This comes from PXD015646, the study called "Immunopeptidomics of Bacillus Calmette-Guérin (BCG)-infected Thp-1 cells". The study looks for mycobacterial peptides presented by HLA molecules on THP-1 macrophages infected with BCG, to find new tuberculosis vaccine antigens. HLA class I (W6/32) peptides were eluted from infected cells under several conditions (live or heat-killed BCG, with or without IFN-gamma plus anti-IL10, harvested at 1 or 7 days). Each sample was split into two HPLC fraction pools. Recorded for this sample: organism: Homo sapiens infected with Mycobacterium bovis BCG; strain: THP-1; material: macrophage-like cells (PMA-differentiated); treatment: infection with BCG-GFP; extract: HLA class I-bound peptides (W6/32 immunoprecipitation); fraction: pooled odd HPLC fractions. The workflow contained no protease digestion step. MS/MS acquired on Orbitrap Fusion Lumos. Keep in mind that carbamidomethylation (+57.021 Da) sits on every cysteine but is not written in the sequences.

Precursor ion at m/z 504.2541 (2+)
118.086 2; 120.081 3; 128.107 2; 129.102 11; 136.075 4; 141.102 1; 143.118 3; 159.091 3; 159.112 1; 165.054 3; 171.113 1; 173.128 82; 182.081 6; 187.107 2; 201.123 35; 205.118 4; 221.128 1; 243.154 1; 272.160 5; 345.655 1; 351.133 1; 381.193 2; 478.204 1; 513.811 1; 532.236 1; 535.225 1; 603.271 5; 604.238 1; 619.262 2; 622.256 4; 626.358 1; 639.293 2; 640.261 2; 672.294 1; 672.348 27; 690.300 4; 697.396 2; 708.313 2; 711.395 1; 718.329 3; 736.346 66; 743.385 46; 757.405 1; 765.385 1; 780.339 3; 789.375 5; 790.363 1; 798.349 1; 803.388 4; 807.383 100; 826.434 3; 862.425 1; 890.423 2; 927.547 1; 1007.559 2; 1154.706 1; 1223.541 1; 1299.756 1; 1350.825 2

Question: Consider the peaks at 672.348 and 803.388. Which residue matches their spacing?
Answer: The gap equals 131.040 and corresponds to methionine (M), which has a residue mass of 131.040.

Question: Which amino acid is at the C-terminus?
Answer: V (valine).

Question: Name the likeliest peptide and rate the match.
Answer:
#1 SIAPRM(+15.99)MSV | high

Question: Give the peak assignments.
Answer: [(807.38, "y7"), (173.13, "a2"), (736.35, "y6"), (743.39, "y7-CH4SO"), (201.12, "b2"), (672.35, "b6"), (272.16, "b3"), (789.38, "y7-H2O"), (803.39, "b7"), (205.12, "y2"), (718.33, "y6-H2O"), (639.29, "y5"), (187.11, "y2-H2O"), (118.09, "y1"), (890.42, "b8"), (790.36, "y7-NH3"), (532.24, "int. PRM(+15.99)M"), (862.43, "a8")]